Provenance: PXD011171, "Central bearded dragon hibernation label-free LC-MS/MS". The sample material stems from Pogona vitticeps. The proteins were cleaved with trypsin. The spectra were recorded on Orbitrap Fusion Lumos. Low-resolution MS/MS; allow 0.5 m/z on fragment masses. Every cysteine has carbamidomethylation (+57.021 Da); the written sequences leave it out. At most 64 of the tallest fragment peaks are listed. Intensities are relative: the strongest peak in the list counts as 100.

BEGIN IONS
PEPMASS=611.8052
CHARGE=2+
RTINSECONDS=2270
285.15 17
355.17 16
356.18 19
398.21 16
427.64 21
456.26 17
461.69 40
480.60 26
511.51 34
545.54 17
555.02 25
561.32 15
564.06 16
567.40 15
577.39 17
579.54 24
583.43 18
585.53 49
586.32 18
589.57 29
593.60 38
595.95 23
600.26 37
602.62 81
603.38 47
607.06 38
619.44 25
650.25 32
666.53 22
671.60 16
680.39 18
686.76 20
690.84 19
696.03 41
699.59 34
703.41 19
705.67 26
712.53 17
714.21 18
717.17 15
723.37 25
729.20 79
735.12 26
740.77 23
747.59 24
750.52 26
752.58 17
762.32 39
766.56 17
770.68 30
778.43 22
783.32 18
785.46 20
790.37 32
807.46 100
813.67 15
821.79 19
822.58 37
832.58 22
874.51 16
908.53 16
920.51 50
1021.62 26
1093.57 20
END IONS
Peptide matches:
* NSTIGMMANKR (0.99)
Mass error: +0.0 ppm
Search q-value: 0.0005
Protein match: Zinc finger C2HC domain-containing protein 1A (ZC2HC1A, A0ABM5GBY0)
Protein positions: 244-254
Taxon: Pogona vitticeps
Precursor neutral mass: 1221.596 Da
Residues whose order the peaks leave open: M7-R11
Marked peaks: y5 at 619.44 | y6 at 750.52 | y7 at 807.46 | y8 at 920.51 | y9 at 1021.62 | y9^2+ at 511.51 | y10^2+ at 555.02 | b3-H2O at 285.15 | b4-H2O at 398.21 | b5-NH3 at 456.26 | a8 at 778.43 | parent-H2O^2+ at 602.62